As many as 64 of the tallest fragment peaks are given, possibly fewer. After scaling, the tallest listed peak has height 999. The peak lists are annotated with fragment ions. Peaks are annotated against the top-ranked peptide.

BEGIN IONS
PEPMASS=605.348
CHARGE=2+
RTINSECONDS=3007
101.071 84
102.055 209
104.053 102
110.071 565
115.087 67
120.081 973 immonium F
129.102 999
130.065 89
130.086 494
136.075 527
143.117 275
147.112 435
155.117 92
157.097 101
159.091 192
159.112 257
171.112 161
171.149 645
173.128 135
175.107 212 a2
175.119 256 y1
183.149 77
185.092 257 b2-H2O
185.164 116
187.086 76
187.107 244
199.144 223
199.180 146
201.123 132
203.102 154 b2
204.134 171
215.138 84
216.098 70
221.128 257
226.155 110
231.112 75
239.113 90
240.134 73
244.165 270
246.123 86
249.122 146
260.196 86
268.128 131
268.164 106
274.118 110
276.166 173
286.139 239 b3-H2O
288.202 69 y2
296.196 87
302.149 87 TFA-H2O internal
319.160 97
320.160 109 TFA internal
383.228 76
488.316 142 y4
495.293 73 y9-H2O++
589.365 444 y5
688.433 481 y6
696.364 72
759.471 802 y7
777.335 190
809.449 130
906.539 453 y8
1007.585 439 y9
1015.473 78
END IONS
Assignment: TTTFAVTSILR (99%)
Bond coverage: 8 of 10
Protein match: Immunoglobulin heavy constant alpha 1 (IGHA1, P01876)
Measured neutral mass: 1208.681 Da
Specificity: one end was not made by the enzyme
Residues the ladder does not order: S8-I9

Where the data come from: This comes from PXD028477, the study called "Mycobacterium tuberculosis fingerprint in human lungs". The study covers Homo sapiens and Mycobacterium tuberculosis H37Rv. Proof-of-concept study testing whether pulmonary tuberculosis can be diagnosed from exhaled breath condensate (EBC) by detecting Mycobacterium tuberculosis lipids, lipoarabinomannan and proteins. Label-free proteomics compared individual EBCs from smear-positive adult TB patients and culture- or smear-positive children with healthy adults, healthy children and adults with bacterial pneumonia, and followed some children during anti-TB treatment. Recorded for this sample: material: exhaled breath condensate; extract: total protein, trypsin digest. Protein digestion was performed with trypsin. Mass spectrometer used: Q Exactive HF-X.